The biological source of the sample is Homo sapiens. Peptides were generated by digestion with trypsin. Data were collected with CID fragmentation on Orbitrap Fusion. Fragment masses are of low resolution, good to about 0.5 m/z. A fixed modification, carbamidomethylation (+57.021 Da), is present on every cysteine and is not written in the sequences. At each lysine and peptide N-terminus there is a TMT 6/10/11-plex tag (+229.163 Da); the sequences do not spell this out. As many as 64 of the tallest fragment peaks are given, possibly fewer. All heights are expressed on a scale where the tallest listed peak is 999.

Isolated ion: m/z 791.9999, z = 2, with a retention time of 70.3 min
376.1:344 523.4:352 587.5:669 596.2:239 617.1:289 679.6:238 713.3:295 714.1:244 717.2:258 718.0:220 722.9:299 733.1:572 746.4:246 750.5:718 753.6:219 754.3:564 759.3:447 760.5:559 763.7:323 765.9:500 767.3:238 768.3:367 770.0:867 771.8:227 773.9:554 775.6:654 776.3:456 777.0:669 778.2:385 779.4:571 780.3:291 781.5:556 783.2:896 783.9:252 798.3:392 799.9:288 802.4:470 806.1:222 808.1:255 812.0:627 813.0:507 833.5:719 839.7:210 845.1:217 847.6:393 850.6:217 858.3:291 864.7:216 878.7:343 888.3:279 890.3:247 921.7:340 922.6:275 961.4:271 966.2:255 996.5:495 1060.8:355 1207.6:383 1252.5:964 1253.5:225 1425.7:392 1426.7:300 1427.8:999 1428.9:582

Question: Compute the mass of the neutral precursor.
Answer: Result 1581.985 Da; calc: (m/z − 1.00728) × 2.

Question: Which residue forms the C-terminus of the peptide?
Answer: It is lysine (K).

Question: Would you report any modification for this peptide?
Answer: No, nothing to report.

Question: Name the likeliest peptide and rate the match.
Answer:
1. KYPNVFK (prob. 95%)

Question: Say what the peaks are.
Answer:
mz,ion
376.1,y1+
523.4,y2+
833.5,y5+
996.5,y6+
587.5,b1+
750.5,b2+
847.6,b3+
1060.8,b5+
1207.6,b6+
783.2,prec-H2O++